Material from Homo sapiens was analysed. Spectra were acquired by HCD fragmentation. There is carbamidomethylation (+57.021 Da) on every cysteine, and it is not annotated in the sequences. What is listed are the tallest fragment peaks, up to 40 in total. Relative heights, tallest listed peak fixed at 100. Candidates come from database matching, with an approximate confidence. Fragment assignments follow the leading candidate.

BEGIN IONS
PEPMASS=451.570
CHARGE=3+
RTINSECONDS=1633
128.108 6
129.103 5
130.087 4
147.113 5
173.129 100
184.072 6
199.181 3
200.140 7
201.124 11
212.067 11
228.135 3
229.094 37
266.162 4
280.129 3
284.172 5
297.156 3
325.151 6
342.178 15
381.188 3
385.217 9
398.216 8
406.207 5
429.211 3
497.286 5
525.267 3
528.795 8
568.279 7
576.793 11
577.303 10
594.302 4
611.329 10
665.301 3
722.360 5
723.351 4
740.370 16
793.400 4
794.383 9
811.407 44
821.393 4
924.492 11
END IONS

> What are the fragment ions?
147.113 = y1, 284.172 = y2, 398.216 = y3, 497.286 = y4, 611.329 = y5, 740.370 = y6, 811.407 = y7, 406.207 = y7 2+, 924.492 = y8, 576.793 = y10 2+, 201.124 = b2, 429.211 = b4, 129.103 = y1-H2O, 130.087 = y1-NH3, 266.162 = y2-H2O, 381.188 = y3-NH3, 594.302 = y5-NH3, 722.360 = y6-H2O, 723.351 = y6-NH3, 793.400 = y7-H2O, 794.383 = y7-NH3, 568.279 = y10-NH3 2+, 297.156 = b3-H2O, 525.267 = b5-NH3, 173.129 = a2, 200.140 = int. IN-CO, 228.135 = int. IN, 229.094 = int. NN, 342.178 = int. INN

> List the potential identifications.
- SINNIAENVNHK (secure, 99%)

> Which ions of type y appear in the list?
y1, y2, y3, y4, y5, y6, y7, y8 and y10.

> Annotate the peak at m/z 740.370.
At m/z 740.370 the ion is y6, which denotes the last 6 residues (ENVNHK), charge 1+.

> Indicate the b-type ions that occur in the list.
b2 and b4.

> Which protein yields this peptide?
Cobalamin binding intrinsic factor (CBLIF, P27352), residues 372 to 383.